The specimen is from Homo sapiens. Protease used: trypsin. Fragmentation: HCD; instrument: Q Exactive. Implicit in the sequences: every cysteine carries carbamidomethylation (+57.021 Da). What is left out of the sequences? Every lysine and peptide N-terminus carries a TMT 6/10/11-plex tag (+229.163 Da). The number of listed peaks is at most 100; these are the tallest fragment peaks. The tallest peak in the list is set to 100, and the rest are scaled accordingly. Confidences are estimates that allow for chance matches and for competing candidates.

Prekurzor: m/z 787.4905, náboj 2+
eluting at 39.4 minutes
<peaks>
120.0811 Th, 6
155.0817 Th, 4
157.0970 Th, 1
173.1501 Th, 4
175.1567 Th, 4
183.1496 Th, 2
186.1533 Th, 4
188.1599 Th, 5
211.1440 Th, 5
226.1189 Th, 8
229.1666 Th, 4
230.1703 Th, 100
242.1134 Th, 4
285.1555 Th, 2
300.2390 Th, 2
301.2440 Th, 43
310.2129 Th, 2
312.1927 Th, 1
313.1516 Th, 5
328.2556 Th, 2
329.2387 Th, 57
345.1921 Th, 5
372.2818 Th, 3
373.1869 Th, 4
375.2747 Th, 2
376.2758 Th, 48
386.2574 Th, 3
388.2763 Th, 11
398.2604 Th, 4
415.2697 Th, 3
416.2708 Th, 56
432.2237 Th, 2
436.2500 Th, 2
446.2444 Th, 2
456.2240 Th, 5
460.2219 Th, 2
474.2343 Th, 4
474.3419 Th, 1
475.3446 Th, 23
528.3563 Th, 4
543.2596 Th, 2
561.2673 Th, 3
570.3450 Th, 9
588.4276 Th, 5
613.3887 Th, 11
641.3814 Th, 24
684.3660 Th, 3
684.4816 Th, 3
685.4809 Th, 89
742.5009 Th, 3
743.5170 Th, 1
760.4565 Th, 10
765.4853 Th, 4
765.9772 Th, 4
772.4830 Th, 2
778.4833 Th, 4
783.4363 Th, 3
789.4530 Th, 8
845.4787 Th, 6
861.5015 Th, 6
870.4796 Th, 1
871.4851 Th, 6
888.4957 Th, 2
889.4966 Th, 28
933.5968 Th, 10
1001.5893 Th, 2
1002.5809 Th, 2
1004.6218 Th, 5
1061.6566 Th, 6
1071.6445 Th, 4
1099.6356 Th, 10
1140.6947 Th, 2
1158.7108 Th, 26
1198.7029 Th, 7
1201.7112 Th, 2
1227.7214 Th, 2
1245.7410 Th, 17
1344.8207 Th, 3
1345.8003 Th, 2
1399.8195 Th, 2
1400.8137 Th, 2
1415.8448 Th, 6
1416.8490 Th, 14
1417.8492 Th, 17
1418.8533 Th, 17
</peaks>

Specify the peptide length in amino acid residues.
Residue count: 11.

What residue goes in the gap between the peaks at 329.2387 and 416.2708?
They sit 87.0321 apart, and that matches serine (S) (residue mass 87.0320).

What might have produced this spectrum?
VSPGAFTPLVK
ID confidence: near certain

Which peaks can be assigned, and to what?
whole tag	230.1703
y4	685.4809
b1	329.2387
b2	416.2708
y1	376.2758
a1	301.2440
b7	889.4966
y9	1158.7108
b5	641.3814
y2	475.3446
y10	1245.7410
a5	613.3887
a2	388.2763
y6	933.5968
b9	1099.6356
b4	570.3450
int(PGA)	226.1189
b10	1198.7029
Imm-F	120.0811
y8	1061.6566
a7	861.5015
b7-H2O	871.4851
y3	588.4276
int(PL)	211.1440
int(SPGA)	313.1516
int(PG)	155.0817
parent-H2O(2+)	778.4833
int(SPG)	242.1134
int(PGAF)	373.1869
b2-H2O	398.2604
a9	1071.6445
int(PGAFT)	474.2343
int(PL-CO)	183.1496
y10-H2O	1227.7214
y9-H2O	1140.6947
int(PLV)	310.2129
int(TPL)	312.1927

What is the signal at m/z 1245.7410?
At m/z 1245.7410: y10, corresponding to the last 10 residues (SPGAFTPLVK), charge 1+.

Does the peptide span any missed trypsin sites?
None were missed.